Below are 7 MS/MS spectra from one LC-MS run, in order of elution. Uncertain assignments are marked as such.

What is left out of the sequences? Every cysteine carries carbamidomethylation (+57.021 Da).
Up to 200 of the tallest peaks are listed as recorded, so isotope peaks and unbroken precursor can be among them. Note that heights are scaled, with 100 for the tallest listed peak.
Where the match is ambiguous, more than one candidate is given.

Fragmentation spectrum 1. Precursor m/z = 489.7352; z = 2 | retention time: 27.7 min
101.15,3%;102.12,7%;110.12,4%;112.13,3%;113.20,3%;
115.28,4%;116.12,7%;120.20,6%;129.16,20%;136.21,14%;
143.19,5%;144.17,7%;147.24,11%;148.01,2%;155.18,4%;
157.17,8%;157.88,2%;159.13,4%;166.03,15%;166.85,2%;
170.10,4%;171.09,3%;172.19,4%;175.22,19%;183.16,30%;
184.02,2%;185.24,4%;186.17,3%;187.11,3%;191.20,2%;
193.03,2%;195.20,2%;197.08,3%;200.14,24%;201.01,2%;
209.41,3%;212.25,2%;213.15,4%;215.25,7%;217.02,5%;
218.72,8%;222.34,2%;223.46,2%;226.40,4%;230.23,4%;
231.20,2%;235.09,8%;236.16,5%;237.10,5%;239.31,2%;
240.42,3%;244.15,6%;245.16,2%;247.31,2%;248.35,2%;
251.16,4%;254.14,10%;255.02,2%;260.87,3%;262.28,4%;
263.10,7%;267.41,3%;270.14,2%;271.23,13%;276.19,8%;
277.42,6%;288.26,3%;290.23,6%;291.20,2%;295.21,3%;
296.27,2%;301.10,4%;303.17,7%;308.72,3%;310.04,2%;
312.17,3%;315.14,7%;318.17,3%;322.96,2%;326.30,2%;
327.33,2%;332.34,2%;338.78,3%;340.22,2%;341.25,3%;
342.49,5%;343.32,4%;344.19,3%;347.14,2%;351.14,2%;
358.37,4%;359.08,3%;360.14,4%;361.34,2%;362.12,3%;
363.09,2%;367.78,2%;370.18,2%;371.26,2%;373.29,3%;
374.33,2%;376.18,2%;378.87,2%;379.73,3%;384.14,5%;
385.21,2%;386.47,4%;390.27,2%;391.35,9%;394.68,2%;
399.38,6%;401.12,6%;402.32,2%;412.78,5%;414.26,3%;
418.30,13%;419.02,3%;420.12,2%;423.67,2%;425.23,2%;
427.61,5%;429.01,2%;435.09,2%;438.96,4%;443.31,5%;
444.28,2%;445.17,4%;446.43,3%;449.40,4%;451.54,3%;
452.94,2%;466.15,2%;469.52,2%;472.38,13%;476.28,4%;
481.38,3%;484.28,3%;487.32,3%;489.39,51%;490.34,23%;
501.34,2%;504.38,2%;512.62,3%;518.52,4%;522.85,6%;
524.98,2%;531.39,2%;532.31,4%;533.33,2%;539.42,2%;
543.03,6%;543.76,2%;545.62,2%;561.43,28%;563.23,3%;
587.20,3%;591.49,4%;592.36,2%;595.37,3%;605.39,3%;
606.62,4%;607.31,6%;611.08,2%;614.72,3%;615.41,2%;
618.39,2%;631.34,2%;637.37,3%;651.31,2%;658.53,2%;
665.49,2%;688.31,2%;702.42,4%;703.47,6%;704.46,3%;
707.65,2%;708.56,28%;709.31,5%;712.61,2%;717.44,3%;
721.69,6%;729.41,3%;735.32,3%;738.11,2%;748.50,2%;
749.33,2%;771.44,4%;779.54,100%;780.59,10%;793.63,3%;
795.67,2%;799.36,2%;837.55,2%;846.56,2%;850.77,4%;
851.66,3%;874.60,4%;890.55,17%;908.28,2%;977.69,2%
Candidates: not identified

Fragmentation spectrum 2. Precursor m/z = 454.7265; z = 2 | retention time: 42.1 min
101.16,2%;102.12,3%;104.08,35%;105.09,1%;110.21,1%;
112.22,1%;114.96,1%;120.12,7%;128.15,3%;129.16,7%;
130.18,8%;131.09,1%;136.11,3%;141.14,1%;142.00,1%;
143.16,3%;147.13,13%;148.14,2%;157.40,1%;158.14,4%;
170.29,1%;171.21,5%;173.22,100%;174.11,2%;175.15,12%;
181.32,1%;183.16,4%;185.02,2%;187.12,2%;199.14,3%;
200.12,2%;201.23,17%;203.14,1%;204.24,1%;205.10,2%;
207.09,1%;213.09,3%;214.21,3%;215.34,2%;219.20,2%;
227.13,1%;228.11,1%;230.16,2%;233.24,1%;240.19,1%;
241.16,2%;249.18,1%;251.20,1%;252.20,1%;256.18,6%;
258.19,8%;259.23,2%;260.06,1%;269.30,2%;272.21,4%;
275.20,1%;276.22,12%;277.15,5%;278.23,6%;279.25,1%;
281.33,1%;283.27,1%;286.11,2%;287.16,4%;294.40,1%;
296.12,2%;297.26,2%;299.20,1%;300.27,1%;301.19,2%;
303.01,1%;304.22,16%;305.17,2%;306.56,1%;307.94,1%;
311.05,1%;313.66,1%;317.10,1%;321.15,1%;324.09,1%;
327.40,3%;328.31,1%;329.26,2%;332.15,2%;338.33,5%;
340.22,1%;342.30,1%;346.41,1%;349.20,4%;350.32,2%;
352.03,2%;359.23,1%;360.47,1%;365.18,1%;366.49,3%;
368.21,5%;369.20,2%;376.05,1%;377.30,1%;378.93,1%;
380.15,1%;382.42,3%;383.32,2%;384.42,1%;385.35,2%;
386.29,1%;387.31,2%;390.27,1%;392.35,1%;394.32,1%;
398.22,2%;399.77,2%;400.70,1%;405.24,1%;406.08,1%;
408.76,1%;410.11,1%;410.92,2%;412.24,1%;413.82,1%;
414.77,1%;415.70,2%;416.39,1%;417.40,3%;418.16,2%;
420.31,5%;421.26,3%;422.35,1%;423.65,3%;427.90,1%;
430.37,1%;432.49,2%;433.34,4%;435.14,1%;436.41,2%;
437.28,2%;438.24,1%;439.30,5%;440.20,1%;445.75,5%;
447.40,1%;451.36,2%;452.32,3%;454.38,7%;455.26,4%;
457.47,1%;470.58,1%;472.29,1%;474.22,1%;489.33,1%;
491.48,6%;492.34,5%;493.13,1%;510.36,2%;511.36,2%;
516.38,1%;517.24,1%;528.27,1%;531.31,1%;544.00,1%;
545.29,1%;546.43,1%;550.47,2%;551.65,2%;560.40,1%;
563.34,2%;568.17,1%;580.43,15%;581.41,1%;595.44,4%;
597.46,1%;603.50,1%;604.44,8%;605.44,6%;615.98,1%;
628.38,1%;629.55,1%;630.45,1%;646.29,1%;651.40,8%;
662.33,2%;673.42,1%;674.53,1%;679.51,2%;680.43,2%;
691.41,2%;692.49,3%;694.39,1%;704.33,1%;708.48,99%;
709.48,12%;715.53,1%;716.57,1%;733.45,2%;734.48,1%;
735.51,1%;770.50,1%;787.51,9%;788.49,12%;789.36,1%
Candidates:
#1 SLGAFEER	very likely
Assignments: 173.22 a2+, 708.48 y6+, 201.23 b2+, 304.22 y2+, 580.43 y4+, 709.48 y6+ isotope, 175.15 y1+, 651.40 y5+, 258.19 b3+, 120.12 imm(F), 158.14 y1-NH3+, 183.16 b2-H2O+, 433.34 y3+, 691.41 y6-NH3+, 329.26 b4+, 581.41 y4+ isotope

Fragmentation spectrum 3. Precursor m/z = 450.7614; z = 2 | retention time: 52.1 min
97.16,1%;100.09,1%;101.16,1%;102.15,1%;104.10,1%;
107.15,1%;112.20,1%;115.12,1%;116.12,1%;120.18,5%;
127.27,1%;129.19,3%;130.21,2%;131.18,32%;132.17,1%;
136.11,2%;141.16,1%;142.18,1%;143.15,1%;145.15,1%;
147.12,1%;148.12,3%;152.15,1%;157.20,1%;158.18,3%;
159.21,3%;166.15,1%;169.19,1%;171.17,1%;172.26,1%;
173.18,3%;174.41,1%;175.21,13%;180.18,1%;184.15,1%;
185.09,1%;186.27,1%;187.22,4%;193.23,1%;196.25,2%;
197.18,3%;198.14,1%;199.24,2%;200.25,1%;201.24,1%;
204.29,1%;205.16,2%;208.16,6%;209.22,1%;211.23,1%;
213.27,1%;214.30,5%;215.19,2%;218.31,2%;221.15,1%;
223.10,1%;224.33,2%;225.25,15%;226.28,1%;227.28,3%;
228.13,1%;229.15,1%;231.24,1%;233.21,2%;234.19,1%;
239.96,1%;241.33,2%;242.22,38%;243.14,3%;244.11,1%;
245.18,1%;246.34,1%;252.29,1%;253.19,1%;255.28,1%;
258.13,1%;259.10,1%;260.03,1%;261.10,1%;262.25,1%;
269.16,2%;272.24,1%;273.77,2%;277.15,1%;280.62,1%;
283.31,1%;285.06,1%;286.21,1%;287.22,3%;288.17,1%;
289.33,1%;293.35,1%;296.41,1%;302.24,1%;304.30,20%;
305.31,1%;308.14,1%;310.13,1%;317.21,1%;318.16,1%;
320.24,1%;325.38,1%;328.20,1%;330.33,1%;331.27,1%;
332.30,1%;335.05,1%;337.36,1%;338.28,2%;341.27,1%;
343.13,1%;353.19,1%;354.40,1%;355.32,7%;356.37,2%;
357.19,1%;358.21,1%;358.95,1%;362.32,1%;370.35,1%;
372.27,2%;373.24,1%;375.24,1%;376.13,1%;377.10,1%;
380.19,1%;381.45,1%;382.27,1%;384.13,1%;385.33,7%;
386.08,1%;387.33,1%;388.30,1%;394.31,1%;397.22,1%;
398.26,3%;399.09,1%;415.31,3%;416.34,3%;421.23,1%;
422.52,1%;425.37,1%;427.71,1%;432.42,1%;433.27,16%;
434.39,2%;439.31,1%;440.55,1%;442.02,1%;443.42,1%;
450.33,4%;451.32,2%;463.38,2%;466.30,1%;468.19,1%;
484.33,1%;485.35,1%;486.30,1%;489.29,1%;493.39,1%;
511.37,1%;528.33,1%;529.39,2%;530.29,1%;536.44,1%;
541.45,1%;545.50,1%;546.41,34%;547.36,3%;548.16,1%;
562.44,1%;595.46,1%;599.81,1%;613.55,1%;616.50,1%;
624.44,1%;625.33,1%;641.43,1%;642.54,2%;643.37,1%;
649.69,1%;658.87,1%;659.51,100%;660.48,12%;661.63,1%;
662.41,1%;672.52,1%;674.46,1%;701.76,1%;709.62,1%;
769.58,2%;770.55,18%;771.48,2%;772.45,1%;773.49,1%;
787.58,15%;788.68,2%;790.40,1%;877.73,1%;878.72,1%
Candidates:
#1 LQLLEER	very likely
Assignments: 659.51 y5+, 242.22 b2+, 546.41 y4+, 304.30 y2+, 770.55 y6-NH3+, 433.27 y3+, 787.58 y6+, 225.25 b2-NH3+, 175.21 y1+, 660.48 y5+ isotope, 355.32 b3+, 214.30 a2+, 416.34 y3-NH3+, 287.22 y2-NH3+, 547.36 y4+ isotope, 158.18 y1-NH3+, 415.31 y3-H2O+, 769.58 y6-H2O+, 771.48 y6-NH3+ isotope, 529.39 y4-NH3+, 273.77 y4++, 788.68 y6+ isotope, 356.37 b3+ isotope, 434.39 y3+ isotope, 530.29 y4-NH3+ isotope

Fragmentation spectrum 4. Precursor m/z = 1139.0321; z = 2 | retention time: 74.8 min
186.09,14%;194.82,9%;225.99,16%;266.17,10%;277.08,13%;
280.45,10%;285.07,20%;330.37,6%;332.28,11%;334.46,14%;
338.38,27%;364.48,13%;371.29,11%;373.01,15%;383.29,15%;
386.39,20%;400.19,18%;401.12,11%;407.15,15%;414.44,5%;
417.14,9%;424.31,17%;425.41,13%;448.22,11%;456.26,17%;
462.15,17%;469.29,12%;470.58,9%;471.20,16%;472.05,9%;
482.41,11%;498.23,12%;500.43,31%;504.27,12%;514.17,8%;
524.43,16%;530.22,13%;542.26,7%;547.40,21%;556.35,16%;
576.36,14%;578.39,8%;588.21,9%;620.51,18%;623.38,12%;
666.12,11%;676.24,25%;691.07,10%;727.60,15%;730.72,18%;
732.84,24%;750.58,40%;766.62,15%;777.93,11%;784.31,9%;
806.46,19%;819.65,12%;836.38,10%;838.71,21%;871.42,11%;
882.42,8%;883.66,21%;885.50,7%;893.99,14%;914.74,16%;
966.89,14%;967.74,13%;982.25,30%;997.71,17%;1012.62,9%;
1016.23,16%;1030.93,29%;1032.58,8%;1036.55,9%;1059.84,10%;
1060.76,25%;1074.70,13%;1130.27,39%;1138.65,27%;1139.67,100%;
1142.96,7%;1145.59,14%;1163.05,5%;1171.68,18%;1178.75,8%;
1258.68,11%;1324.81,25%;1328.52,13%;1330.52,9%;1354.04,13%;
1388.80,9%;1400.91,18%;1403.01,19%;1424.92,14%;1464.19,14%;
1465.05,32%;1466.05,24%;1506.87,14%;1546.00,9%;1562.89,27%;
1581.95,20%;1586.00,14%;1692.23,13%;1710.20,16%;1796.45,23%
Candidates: not identified

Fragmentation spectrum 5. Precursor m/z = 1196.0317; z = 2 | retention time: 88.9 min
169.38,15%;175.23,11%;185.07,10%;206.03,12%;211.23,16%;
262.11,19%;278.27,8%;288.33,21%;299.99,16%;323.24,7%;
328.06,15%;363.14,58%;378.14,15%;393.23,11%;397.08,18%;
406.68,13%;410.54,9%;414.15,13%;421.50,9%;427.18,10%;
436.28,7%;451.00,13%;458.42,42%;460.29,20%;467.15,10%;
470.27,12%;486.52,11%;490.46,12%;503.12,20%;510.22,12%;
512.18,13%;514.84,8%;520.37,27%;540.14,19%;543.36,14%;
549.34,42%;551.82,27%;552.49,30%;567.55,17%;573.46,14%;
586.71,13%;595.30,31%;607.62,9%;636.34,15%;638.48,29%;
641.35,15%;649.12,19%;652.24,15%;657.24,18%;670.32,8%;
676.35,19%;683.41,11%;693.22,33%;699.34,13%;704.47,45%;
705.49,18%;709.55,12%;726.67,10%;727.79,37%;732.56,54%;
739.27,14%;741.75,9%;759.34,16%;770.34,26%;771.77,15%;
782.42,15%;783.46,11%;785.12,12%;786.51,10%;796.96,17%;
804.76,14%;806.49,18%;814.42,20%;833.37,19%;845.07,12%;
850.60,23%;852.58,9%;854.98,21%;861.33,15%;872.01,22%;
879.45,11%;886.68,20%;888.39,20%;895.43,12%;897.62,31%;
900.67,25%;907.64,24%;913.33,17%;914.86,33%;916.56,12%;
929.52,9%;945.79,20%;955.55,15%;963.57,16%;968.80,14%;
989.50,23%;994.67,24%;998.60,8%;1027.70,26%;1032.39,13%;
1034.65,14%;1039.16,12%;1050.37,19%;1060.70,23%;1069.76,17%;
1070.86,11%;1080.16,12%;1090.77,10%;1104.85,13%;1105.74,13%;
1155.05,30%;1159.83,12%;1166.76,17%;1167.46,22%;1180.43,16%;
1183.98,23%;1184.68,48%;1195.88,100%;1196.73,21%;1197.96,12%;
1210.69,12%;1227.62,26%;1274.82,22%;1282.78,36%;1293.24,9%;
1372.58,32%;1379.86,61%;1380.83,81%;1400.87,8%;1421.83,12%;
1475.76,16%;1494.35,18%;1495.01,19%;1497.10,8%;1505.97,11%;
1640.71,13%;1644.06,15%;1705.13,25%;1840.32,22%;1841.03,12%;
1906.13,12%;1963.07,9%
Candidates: unassigned

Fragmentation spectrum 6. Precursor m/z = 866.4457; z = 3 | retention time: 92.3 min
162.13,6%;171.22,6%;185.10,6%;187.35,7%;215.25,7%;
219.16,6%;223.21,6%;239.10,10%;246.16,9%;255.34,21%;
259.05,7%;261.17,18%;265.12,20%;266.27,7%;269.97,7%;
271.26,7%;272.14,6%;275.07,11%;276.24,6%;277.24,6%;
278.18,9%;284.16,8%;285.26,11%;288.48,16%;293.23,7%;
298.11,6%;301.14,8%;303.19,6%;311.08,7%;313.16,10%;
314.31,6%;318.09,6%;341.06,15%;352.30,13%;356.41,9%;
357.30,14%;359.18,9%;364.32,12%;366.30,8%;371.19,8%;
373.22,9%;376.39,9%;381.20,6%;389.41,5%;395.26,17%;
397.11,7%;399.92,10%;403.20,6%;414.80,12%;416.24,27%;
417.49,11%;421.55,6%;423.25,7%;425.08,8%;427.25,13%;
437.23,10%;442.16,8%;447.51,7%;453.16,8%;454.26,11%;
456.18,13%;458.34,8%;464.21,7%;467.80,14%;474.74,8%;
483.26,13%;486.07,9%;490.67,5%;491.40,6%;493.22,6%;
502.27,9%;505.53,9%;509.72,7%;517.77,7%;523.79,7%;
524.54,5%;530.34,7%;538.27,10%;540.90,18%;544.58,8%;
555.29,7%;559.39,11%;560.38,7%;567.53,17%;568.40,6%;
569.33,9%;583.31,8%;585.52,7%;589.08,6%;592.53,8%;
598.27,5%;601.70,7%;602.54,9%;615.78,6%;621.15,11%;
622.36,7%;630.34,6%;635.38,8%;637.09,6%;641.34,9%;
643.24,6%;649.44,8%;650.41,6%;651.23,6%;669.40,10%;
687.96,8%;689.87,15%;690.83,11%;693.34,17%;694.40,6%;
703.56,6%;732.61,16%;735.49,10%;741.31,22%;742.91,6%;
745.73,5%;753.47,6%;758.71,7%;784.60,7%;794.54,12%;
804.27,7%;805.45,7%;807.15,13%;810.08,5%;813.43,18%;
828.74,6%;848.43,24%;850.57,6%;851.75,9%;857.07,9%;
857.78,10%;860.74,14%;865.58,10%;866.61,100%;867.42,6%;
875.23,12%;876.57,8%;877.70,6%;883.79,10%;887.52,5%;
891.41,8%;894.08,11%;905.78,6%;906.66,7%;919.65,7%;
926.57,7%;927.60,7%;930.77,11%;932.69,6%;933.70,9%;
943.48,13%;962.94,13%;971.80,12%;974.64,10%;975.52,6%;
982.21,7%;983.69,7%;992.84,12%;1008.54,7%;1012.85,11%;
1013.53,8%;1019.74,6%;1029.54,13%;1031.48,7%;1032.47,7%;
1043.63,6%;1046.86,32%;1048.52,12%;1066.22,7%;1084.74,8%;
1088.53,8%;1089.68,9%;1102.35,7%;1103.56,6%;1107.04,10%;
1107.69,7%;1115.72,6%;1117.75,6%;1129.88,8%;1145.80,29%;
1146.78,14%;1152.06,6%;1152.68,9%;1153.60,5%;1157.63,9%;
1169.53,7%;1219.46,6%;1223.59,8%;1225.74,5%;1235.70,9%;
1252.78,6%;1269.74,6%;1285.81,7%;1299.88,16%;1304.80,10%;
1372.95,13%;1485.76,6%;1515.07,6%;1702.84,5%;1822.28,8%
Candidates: no reliable match

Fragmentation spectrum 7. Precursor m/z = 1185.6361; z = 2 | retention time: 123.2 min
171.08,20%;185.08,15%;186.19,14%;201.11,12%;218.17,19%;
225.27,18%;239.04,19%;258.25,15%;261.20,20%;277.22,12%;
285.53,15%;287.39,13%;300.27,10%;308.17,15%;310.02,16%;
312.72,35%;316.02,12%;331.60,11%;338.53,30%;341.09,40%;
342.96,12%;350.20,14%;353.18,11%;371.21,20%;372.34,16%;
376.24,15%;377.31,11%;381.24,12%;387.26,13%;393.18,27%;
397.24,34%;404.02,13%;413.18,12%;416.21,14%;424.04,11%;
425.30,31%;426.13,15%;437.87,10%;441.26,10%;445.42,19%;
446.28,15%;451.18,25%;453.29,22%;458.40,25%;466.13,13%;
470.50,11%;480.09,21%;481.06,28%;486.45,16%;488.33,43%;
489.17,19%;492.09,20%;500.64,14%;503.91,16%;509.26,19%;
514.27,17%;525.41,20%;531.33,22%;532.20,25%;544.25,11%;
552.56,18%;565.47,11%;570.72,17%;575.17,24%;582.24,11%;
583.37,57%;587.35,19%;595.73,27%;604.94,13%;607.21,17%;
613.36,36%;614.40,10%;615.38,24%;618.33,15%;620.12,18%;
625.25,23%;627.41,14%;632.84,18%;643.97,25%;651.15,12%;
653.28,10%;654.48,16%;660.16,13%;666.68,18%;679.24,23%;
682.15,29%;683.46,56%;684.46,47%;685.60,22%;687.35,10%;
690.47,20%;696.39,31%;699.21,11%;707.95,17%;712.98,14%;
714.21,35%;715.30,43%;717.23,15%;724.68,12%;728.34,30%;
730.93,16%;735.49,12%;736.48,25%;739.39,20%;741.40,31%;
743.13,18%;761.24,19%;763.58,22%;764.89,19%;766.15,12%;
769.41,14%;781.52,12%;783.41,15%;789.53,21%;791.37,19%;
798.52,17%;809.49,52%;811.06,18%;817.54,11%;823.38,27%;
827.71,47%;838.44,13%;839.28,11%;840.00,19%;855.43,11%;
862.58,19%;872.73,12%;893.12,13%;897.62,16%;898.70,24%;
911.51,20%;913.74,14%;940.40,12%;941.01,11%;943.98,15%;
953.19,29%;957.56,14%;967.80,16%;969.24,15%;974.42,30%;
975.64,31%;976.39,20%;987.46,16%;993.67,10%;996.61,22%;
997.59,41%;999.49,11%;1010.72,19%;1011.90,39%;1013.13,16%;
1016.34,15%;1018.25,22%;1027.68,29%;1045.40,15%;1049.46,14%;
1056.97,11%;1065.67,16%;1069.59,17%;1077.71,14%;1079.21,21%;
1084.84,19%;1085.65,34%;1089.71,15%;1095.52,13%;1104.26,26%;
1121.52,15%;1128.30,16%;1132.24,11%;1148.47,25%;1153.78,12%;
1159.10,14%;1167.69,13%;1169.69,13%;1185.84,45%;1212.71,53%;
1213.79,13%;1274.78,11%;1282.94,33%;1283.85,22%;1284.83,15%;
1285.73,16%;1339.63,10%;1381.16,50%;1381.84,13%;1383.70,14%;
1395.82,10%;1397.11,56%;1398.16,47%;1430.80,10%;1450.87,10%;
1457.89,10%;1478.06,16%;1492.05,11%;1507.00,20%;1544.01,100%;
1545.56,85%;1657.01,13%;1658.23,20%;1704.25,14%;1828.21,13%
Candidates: none found

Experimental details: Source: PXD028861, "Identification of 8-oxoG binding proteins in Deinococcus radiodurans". Organism: Deinococcus radiodurans R1 = ATCC 13939 = DSM 20539. Experimental condition: strain: R1 (ATCC 13939); material: whole-cell lysate; genotype: wild type; treatment: 8-oxoG-modified RNA bait; medium: TGY; time: harvested at OD600 0.8; extract: RNA affinity pull-down eluate. Protease used: trypsin. Method used for fragmentation: HCD. Fragment tolerance: 0.5 m/z.